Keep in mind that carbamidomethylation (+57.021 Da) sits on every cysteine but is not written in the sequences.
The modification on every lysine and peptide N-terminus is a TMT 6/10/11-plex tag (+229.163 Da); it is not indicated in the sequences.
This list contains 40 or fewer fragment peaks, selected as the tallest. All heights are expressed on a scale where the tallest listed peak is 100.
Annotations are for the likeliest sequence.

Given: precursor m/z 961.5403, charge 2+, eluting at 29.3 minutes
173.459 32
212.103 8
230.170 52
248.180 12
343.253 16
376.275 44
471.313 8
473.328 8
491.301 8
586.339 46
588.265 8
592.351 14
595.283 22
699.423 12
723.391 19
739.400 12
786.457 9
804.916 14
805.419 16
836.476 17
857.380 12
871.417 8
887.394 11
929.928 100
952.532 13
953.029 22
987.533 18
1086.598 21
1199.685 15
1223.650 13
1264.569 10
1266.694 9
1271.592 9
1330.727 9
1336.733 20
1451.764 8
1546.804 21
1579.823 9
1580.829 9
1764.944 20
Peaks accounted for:
* 230.170 = intact tag
* 343.253 = b1+
* 376.275 = y1+
* 471.313 = b2+
* 491.301 = y2+
* 586.339 = b3+
* 592.351 = y3+
* 699.423 = b4+
* 723.391 = y4+
* 786.457 = b5+
* 836.476 = y5+
* 952.532 = prec-H2O++
* 953.029 = prec-NH3++
* 987.533 = b7+
* 1086.598 = b8+
* 1199.685 = b9+
* 1223.650 = y9+
* 1330.727 = b10+
* 1336.733 = y10+
* 1451.764 = y11+
* 1546.804 = b12+
* 1579.823 = y12+
* 1580.829 = y12+ isotope
Match: LQDLSSNVLMTDK - 99%
Modifications: only the fixed ones | Elemental formula: C77[13C]8H146N18[15N]2O27S | Monoisotopic mass: 1921.0596 Da | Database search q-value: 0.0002 | Protein match: Serine/threonine kinase-like domain-containing protein STKLD1 (STKLD1, Q8NE28) | Protein positions: 173-185 | Measured neutral mass: 1921.066 Da | Order not shown by the fragments: S6-N7

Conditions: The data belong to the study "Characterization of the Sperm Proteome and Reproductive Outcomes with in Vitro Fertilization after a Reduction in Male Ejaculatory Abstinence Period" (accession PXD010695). Organism of origin: Homo sapiens. The sample: material: sperm from semen; clinical group: normal. Digestion protease: trypsin. Instrument and fragmentation method: Orbitrap Fusion, HCD.